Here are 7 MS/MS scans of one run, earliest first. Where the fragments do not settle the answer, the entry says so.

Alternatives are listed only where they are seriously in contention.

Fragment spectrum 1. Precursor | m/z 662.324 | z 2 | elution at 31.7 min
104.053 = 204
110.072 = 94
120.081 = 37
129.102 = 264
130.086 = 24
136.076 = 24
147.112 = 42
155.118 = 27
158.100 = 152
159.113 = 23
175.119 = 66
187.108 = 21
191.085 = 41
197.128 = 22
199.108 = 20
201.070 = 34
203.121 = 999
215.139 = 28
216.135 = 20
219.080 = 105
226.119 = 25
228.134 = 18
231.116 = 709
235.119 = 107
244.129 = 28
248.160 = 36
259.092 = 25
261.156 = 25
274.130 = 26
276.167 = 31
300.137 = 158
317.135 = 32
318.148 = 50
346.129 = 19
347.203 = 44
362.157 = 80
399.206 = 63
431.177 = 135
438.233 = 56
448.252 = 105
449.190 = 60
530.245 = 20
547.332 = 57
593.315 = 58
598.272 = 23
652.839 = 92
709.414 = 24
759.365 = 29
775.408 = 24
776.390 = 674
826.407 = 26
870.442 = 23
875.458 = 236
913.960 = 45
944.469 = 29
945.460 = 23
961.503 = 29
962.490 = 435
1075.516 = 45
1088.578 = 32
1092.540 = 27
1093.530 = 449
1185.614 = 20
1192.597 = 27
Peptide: MVMSVNN[Deamidated]VTATR [low]; MVMSVN[Deamidated]NVTATR [low]
From protein: Fatty acid-binding protein, muscle (PSYICH_LOCUS9855, A0A9P0D148)
Position in protein: 119-130
Fragment matches, taking the likeliest candidate:
ion	m/z
y1	175.119
y2	276.167
y3	347.203
y4	448.252
y7	776.390
y8	875.458
y8++	438.233
y9	962.490
y10	1093.530
y11	1192.597
b2	231.116
b3	362.157
b4	449.190
y7-NH3	759.365
y9-NH3	945.460
y10-H2O	1075.516
b4-H2O	431.177
b5-H2O	530.245
a2	203.121
internal SV-CO	159.113
internal SV	187.108
internal MS-CO	191.085
internal MS-H2O	201.070
internal MS	219.080
internal VMS-H2O	300.137
internal VMS	318.148
imm(M)	104.053

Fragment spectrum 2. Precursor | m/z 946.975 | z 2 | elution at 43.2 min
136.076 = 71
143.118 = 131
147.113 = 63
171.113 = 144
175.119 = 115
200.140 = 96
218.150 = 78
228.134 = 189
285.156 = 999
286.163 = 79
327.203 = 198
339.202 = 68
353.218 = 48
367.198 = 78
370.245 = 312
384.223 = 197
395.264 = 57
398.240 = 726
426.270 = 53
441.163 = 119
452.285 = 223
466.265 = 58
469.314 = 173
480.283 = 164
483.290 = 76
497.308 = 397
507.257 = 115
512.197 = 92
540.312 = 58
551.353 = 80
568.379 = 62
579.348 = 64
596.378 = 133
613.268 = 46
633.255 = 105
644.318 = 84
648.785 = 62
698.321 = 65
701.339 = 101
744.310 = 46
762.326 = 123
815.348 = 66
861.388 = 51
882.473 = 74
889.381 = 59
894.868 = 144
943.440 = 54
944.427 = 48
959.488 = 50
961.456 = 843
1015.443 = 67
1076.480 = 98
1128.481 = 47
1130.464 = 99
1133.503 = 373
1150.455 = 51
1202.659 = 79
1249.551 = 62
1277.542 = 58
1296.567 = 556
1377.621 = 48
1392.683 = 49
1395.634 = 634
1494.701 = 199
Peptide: GINLVVYGDPYGHSAMAK picked at isotope +1 [high]
PTMs: none
Chemical formula: C85H130N22O25S
From protein: Saccharopine dehydrogenase (NAD(+), L-glutamate-forming) (PSYICH_LOCUS3870, A0A9P0CQT4)
Position in protein: 861-878
Order not fixed by the main ion series: G1-I2, P10-Y11, S14-M16
Fragment matches:
ion	m/z
y1	147.113
y2	218.150
y5	507.257
y6	644.318
y7	701.339
y9	961.456
y10	1076.480
y11	1133.503
y12	1296.567
y12++	648.785
y13	1395.634
y13++	698.321
y14	1494.701
b2	171.113
b3	285.156
b4	398.240
b5	497.308
b6	596.378
y2-H2O	200.140
y9-H2O	943.440
y9-NH3	944.427
y13-H2O	1377.621
b5-NH3	480.283
b6-NH3	579.348
a2	143.118
a4	370.245
a5	469.314
a6	568.379
internal IN	228.134
internal NLV	327.203
internal NLVV	426.270
imm(Y)	136.076

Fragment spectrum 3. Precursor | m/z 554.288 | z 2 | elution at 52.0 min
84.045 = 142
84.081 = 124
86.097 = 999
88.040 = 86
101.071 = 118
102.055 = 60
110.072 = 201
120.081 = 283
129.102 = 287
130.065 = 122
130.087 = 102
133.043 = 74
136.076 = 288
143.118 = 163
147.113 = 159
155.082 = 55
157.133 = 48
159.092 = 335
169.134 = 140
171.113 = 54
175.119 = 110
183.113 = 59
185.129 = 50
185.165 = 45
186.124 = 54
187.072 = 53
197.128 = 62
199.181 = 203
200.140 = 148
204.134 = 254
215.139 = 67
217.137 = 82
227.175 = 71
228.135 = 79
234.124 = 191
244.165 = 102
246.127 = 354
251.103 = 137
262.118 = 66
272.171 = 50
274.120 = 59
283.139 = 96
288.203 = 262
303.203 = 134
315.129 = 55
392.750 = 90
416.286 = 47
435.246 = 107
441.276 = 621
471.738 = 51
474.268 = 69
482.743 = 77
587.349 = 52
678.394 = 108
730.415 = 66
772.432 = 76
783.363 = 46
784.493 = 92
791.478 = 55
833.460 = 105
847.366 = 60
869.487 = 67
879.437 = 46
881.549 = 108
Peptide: no reliable match

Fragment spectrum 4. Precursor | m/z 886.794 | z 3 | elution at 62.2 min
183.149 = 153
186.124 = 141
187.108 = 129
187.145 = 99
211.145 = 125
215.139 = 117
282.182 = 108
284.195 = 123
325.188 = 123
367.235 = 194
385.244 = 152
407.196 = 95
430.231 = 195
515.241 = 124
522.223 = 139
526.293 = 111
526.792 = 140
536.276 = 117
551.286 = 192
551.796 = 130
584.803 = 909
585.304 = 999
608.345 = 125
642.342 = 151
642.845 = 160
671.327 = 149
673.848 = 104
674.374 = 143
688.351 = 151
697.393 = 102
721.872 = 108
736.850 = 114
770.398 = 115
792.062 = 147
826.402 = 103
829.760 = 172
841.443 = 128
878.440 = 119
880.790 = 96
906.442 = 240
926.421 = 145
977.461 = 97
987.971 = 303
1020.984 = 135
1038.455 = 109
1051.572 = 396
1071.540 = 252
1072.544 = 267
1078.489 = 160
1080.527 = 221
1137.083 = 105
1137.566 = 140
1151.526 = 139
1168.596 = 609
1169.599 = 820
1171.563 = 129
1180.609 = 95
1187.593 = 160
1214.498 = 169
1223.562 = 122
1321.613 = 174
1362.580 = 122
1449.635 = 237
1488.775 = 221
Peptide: TPLDAAPHIANIC[Carbamidomethyl]LPPQGDVIETGR picked at isotope +3 [low]
Fragment matches:
ion	m/z
y6	674.374
y10	1071.540
y10++	536.276
y11	1168.596
y11++	584.803
b11++	551.286
b16++	841.443
y15-NH3++	826.402
a3	284.195
y11++ iso1	585.304
y10 iso1	1072.544
y11 iso1	1169.599

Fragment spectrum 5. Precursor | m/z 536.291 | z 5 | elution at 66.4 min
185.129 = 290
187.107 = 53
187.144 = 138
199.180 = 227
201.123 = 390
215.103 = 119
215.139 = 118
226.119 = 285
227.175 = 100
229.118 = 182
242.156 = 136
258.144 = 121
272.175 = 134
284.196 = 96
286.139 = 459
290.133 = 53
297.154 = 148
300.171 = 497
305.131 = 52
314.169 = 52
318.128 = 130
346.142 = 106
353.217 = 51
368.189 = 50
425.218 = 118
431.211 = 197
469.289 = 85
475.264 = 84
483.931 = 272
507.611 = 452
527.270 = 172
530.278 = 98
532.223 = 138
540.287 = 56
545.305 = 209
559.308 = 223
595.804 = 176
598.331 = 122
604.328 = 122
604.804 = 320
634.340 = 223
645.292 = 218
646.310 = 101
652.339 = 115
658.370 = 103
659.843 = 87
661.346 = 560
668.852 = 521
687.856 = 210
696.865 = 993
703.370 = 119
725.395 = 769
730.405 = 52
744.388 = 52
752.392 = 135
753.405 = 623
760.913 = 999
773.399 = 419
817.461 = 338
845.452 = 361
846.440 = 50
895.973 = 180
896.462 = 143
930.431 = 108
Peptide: IWMVDIDGLLALERPEGGLEGHKK picked at isotope +1 [fairly high]
PTMs: none
Chemical formula: C120H194N32O35S
From protein: Malic enzyme (PSYICH_LOCUS2611, A0A9P0CCI7)
Position in protein: 366-389
Order not fixed by the main ion series: I1-W2, D5-G8, R14-L19, G21-K24
Fragment matches:
ion	m/z
y4	469.289
y5	598.331
y11++	604.328
y12++	668.852
y13++	725.395
y13+++	483.931
y14++	760.913
y14+++	507.611
y15++	817.461
y15+++	545.305
b2	300.171
b3	431.211
b4	530.278
b8	930.431
y12-H2O++	659.843
y14-NH3++	752.392
a2	272.175
internal GLL	284.196
internal IDG	286.139
internal ALE	314.169
internal MVD	346.142
internal WMVD	532.223

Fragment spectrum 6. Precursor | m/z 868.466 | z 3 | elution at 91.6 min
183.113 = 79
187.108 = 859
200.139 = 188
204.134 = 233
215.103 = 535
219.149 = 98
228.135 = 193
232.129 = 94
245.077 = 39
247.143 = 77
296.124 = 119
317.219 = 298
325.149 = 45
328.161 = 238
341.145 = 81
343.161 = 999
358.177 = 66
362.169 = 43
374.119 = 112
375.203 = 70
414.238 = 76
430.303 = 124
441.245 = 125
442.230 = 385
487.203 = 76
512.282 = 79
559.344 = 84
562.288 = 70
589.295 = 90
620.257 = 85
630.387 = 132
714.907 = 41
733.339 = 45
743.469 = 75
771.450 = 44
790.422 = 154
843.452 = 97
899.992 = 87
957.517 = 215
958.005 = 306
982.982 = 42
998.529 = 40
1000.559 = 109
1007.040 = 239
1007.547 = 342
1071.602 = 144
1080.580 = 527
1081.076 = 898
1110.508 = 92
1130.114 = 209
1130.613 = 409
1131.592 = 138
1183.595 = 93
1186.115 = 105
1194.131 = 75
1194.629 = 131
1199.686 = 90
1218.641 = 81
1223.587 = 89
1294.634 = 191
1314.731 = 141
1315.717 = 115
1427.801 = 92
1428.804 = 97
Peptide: DVQVFVDEEIIDKAEQLAEILGK picked at isotope +2 [high]
PTMs: none
Chemical formula: C116H189N27O40
From protein: PDZ domain-containing protein (PSYICH_LOCUS8393, A0A9P0D251)
Position in protein: 105-127
Order not fixed by the main ion series: D1-V2, E8-I10, E15-Q16, G22-K23
Fragment matches:
ion	m/z
y2	204.134
y3	317.219
y4	430.303
y5	559.344
y6	630.387
y7	743.469
y9	1000.559
y10	1071.602
y11	1199.686
y12	1314.731
y13	1427.801
y16++	899.992
y17++	957.517
y18++	1007.040
y19++	1080.580
y20++	1130.114
y21++	1194.131
b2	215.103
b3	343.161
b4	442.230
b5	589.295
y18-NH3++	998.529
b3-H2O	325.149
a2	187.108
a4	414.238
internal KA	200.139
internal VF-CO	219.149
internal VQ	228.135
internal DE	245.077
internal VF	247.143
internal FVD	362.169
internal DEE	374.119
internal QVF	375.203
internal DEEI	487.203
y18++ iso1	1007.547
y19++ iso1	1081.076
y20++ iso1	1130.613
y21++ iso1	1194.629
y13 iso1	1428.804

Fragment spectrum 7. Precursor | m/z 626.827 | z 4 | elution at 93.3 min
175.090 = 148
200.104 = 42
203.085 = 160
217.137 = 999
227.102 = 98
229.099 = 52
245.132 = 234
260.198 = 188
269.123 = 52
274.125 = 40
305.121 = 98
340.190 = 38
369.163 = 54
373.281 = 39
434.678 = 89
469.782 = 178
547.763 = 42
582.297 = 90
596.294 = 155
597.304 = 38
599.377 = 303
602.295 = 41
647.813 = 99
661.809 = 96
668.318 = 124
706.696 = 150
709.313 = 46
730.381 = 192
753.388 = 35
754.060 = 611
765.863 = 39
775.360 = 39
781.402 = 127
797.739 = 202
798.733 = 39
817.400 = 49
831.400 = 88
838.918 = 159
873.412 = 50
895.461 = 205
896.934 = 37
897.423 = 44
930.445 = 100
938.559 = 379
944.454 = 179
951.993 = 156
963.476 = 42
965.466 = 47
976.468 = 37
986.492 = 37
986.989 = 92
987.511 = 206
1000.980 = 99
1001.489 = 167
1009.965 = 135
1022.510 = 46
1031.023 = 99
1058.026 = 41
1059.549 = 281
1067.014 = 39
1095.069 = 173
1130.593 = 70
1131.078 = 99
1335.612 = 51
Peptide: no peptide assigned

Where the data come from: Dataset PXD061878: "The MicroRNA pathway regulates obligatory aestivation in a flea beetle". The sample was sourced from Psylliodes chrysocephalus. Sample conditions: material: whole body, adult females (pool of 4). The digesting enzyme was trypsin. Instrument: Q Exactive (fragmentation by HCD).